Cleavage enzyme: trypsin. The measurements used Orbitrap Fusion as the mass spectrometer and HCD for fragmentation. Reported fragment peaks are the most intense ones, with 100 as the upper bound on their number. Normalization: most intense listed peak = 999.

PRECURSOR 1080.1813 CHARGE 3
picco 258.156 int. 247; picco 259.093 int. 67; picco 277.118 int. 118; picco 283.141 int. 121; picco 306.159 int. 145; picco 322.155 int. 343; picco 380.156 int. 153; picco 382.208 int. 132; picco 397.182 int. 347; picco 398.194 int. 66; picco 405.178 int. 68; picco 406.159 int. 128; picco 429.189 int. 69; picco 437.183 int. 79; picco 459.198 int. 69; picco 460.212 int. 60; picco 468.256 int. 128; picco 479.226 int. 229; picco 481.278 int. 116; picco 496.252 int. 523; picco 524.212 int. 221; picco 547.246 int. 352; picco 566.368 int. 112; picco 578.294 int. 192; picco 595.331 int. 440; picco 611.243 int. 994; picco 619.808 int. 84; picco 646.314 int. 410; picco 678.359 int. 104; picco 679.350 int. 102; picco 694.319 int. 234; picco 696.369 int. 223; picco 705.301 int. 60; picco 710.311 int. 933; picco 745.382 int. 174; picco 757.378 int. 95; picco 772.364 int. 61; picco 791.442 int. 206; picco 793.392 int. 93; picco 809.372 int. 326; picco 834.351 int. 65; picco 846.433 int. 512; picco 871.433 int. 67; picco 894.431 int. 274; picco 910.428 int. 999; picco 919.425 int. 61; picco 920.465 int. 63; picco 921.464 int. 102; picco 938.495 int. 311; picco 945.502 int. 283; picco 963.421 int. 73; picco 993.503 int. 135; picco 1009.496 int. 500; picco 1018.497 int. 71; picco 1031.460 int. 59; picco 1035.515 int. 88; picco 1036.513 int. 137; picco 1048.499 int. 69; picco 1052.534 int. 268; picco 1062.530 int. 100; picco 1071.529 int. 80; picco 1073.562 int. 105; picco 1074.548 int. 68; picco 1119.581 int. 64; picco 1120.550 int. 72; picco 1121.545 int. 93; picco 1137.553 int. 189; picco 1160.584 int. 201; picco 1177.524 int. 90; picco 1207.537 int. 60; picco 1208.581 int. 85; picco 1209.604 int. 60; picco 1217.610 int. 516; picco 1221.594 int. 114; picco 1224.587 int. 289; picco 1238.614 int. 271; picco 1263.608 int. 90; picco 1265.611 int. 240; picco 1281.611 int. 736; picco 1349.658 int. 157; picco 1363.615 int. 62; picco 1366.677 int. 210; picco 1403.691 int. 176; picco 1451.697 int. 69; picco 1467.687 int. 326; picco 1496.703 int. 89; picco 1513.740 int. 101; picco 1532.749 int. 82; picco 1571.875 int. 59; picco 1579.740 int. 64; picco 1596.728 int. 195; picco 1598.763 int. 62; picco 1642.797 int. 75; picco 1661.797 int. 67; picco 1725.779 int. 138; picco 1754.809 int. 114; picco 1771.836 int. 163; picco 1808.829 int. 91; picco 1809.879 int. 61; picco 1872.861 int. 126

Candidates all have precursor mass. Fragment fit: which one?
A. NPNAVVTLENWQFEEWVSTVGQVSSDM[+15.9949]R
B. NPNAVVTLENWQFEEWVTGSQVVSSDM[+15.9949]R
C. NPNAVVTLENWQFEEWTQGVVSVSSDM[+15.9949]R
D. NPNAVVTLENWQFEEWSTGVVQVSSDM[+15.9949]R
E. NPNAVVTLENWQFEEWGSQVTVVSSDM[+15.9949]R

E, which is NPNAVVTLENWQFEEWGSQVTVVSSDM[+15.9949]R. Number of matched b and y ions: 21 for A, 22 for B, 21 for C, 22 for D and 25 for E.

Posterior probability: 99%
Fragment assignments: y2-CH4SO (258.156) | internal EE (259.093) | internal FE (277.118) | internal PNA (283.141) | y2 (322.155) | b4-NH3 (380.156) | internal PNAV (382.208) | b4 (397.182) | internal QFE (405.178) | internal FEE (406.159) | internal NWQ (429.189) | y3 (437.183) | internal WGSQ (459.198) | y4-CH4SO (460.212) | a5 (468.256) | b5-NH3 (479.226) | internal PNAVV (481.278) | b5 (496.252) | y4 (524.212) | y5-CH4SO (547.246) | b6-NH3 (578.294) | y5 (611.243) | y6-CH4SO (646.314) | b7-H2O (678.359) | b7 (696.369) | y6 (710.311) | y7-CH4SO (745.382) | b8-H2O (791.442) | y7 (809.372) | y8-CH4SO (846.433) | y8 (910.428) | b9-NH3 (921.464) | b9 (938.495) | y9-CH4SO (945.502) | y9 (1009.496) | b10-NH3 (1035.515) | b10 (1052.534) | y10-CH4SO (1073.562) | y10 (1137.553) | y11-CH4SO (1160.584) | y12-CH4SO (1217.610) | b11-NH3 (1221.594) | y11 (1224.587) | b11 (1238.614) | y12-H2O (1263.608) | y12 (1281.611) | b12-NH3 (1349.658) | y23-NH3++ (1363.615) | b12 (1366.677) | y13-CH4SO (1403.691) | y13 (1467.687) | b13-NH3 (1496.703) | b13 (1513.740) | y14 (1596.728) | b14 (1642.797) | y15 (1725.779) | b15-NH3 (1754.809) | b15 (1771.836) | y16 (1872.861)